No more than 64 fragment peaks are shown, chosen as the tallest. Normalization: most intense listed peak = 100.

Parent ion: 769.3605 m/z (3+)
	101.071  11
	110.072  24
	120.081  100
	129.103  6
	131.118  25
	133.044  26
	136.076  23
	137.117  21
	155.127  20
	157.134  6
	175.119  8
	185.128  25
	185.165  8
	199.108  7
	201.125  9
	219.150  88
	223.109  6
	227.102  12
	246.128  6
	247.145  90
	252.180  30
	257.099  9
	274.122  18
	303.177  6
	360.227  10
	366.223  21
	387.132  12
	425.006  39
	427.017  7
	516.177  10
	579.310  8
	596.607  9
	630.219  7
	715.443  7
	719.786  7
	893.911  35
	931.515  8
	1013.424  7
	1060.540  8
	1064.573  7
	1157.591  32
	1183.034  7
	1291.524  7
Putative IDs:
  FVLC(cam)PEC(cam)ENPETDLHVNPK(+8) | confident, 99%
Formula: C93[13C]6H152N24[15N]2O33S2
Mass error: -0.1 ppm
Bonds covered: 10 of 18
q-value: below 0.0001
From protein: Eukaryotic translation initiation factor 5 (EIF5, P55010)
Position in protein: 96-114
Residues whose order the peaks leave open: F1-V2, P5-N9, T12-D13, L14-V16
Annotated peaks:
110.072  immonium H
120.081  immonium F
133.044  immonium C(cam)
137.117  y(1)-H2O
155.127  y(1)
199.108  int(PE-CO)
219.150  a(2)
227.102  int(PE)
246.128  int(LC(cam)-CO)
247.145  b(2)
252.180  y(2)
274.122  int(LC(cam))
360.227  b(3)
366.223  y(3)
387.132  int(C(cam)PE)
516.177  int(PEC(cam)E)
579.310  y(10)²⁺
630.219  int(PEC(cam)EN)
715.443  y(6)
893.911  y(15)²⁺
931.515  y(8)
1060.540  y(9)
1157.591  y(10)

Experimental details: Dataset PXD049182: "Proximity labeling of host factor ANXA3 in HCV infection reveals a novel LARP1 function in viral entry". Experimental condition: organism: Homo sapiens; hepatitis C virus; strain: Huh7.5; material: cell lysate streptavidin pull-down; extract: biotinylated proteins, streptavidin enrichment, in-gel trypsin digest. Digested with trypsin. Which instrument and fragmentation? Q Exactive and HCD.